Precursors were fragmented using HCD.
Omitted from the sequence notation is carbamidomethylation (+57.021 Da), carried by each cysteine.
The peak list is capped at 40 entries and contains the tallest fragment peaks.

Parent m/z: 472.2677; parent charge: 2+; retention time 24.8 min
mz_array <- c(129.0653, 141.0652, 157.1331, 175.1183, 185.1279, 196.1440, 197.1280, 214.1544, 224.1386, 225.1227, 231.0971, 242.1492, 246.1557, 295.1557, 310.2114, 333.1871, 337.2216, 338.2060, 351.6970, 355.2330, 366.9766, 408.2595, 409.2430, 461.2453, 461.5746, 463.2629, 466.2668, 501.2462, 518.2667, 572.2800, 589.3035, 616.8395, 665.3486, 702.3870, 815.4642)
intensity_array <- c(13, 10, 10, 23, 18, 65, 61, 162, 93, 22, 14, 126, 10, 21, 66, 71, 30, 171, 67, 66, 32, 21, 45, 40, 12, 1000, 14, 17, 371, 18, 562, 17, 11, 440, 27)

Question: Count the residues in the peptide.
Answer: Peptide length = 9 residues.

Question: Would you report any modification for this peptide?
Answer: No modifications to list.

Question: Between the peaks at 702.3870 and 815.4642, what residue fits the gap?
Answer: The gap is 113.0772, which matches leucine or isoleucine (L/I), residue mass 113.0841.

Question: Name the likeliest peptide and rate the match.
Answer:
#1 QLIAGQSAR, 99%

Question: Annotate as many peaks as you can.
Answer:
ion	m/z
parent-H2O++	463.26
y6	589.30
y7	702.39
y5	518.27
b3-NH3	338.21
a2	214.15
b2	242.15
b2-H2O	224.14
y3	333.19
y7++	351.70
b3	355.23
b4-NH3	409.24
y4	461.25
b3-H2O	337.22
y8	815.46
y1	175.12
b2-NH3	225.12
y6++	295.16
b4-H2O	408.26
y6-NH3	572.28
internal-IA	185.13
b5-NH3	466.27
internal-AG	129.07
y2	246.16
internal-IA-CO	157.13